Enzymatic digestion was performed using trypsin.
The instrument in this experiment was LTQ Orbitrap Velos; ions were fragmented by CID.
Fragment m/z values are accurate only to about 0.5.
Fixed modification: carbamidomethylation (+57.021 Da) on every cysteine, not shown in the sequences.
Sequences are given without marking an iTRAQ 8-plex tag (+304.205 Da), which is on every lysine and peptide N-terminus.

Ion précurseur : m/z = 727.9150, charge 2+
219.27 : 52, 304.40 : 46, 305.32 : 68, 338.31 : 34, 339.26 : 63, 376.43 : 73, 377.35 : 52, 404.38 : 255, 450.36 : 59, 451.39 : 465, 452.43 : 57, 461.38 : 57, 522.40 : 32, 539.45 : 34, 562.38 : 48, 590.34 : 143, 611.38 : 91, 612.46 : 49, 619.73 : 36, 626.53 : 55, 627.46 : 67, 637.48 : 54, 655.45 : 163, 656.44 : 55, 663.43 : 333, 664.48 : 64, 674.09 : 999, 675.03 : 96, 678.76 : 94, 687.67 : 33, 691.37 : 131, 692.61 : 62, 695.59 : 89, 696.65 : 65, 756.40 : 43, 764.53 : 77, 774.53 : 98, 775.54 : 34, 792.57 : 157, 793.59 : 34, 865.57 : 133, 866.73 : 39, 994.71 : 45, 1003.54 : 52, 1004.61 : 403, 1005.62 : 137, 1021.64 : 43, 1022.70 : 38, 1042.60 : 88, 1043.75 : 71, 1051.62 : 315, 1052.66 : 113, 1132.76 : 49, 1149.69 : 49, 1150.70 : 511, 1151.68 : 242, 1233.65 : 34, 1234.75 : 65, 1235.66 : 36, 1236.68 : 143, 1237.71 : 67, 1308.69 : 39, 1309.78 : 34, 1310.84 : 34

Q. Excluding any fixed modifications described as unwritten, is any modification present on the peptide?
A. No, there is none to report.

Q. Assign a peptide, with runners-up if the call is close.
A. VGETTPDK (99%)

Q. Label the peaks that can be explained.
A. 376.43 = a1, 404.38 = b1, 451.39 = y1, 452.43 = y1+i, 461.38 = b2, 562.38 = a3, 590.34 = b3, 663.43 = y3, 664.48 = y3+i, 691.37 = b4, 774.53 = b5-H2O, 775.54 = b5-H2O+i, 792.57 = b5, 793.59 = b5+i, 865.57 = y5, 866.73 = y5+i, 994.71 = y6, 1004.61 = b7, 1005.62 = b7+i, 1051.62 = y7, 1052.66 = y7+i

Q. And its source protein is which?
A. NADH dehydrogenase [ubiquinone] flavoprotein 2, mitochondrial (Ndufv2, P19234, Rattus norvegicus), residues 159 to 166.

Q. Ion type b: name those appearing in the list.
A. b1, b2, b3, b4, b5 and b7.

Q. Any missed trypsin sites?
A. None were missed.

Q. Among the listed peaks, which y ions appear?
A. y1, y3, y5, y6 and y7.